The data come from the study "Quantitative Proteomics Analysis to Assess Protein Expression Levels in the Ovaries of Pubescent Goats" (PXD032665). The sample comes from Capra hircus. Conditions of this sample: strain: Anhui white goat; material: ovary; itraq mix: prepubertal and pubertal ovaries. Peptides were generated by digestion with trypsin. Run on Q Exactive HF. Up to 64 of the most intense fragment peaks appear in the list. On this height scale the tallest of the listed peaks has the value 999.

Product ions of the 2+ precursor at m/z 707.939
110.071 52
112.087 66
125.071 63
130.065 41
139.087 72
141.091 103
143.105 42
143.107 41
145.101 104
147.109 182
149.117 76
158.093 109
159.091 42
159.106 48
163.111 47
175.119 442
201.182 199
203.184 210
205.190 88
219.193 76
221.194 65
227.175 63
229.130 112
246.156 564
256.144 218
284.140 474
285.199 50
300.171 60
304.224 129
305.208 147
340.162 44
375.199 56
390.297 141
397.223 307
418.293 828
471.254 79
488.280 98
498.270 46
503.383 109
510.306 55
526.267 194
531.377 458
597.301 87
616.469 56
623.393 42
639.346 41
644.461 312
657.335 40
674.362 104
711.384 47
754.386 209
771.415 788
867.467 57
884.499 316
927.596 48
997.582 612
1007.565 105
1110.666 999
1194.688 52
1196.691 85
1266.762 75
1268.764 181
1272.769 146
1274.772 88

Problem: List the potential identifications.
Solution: [iTRAQ8plex]-LLLPWLEAR, probability 0.99

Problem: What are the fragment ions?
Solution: {"y1": 175.12, "y2": 246.16, "y3": 375.20, "y4": 488.28, "y5": 674.36, "y6": 771.42, "y7": 884.50, "y8": 997.58, "b1": 418.29, "b2": 531.38, "b3": 644.46, "b5": 927.60, "y1-NH3": 158.09, "y2-NH3": 229.13, "y4-NH3": 471.25, "y5-NH3": 657.34, "y6-NH3": 754.39, "y7-NH3": 867.47, "a2": 503.38, "a3": 616.47, "int LL": 227.18, "int PW-CO": 256.14, "int PW": 284.14, "int WL": 300.17, "int LPW": 397.22, "int LLPW": 510.31, "int PWLE": 526.27, "int PWLEA": 597.30, "R-NH3 immonium": 112.09, "W immonium": 159.09}

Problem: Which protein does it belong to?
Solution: Clathrin heavy chain (CLTC, A0A452G538), residues 857 to 865; number of other genes with the same peptide: 4.

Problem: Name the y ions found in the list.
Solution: y1, y2, y3, y4, y5, y6, y7 and y8.